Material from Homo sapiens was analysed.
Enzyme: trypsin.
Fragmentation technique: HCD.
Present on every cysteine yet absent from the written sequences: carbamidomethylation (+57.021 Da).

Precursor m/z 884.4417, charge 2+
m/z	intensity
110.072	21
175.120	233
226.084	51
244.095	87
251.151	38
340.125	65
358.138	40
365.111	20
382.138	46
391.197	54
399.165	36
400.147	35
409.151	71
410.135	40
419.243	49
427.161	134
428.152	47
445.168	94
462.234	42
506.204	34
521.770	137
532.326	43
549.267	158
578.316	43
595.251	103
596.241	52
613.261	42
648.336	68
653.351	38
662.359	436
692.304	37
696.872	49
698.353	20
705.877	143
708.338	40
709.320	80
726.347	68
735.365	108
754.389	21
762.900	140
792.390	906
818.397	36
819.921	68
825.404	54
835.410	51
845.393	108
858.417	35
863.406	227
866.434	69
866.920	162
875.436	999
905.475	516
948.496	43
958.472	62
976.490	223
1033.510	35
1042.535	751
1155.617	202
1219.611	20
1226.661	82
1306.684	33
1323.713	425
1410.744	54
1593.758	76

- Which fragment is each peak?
  110.072 -> immonium H, 175.120 -> y1, 226.084 -> b2-H2O, 244.095 -> b2, 251.151 -> internal LH, 340.125 -> b3-H2O, 358.138 -> b3, 391.197 -> y3, 419.243 -> internal PALH, 427.161 -> b4-H2O, 445.168 -> b4, 462.234 -> y4, 521.770 -> y10^2, 532.326 -> internal PALHI, 549.267 -> y5, 578.316 -> y11^2, 595.251 -> b6-H2O, 596.241 -> b6-NH3, 613.261 -> b6, 648.336 -> y6, 653.351 -> y13-H2O^2, 662.359 -> y13^2, 696.872 -> y14-H2O^2, 698.353 -> a7, 705.877 -> y14^2, 708.338 -> b7-H2O, 709.320 -> b7-NH3, 726.347 -> b7, 735.365 -> y7, 754.389 -> y15-NH3^2, 762.900 -> y15^2, 792.390 -> y8, 819.921 -> y16^2, 835.410 -> a8, 845.393 -> b8-H2O, 863.406 -> b8, 875.436 -> parent-H2O^2, 905.475 -> y9, 948.496 -> a9, 958.472 -> b9-H2O, 976.490 -> b9, 1033.510 -> b10, 1042.535 -> y10, 1155.617 -> y11, 1219.611 -> b12, 1226.661 -> y12, 1306.684 -> y13-NH3, 1323.713 -> y13, 1410.744 -> y14, 1593.758 -> b16

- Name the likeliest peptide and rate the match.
  ENNSPALHIGSVSATDR
P(correct): 99%
Alternative assignments: -

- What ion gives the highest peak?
  m/z 875.436, ion parent-H2O^2, the whole peptide after loss of water.

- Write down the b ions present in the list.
  b2, b3, b4, b6, b7, b8, b9, b10, b12 and b16.

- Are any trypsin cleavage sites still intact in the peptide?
  No.

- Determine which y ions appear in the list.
  y1, y3, y4, y5, y6, y7, y8, y9, y10, y11, y12, y13, y14, y15 and y16.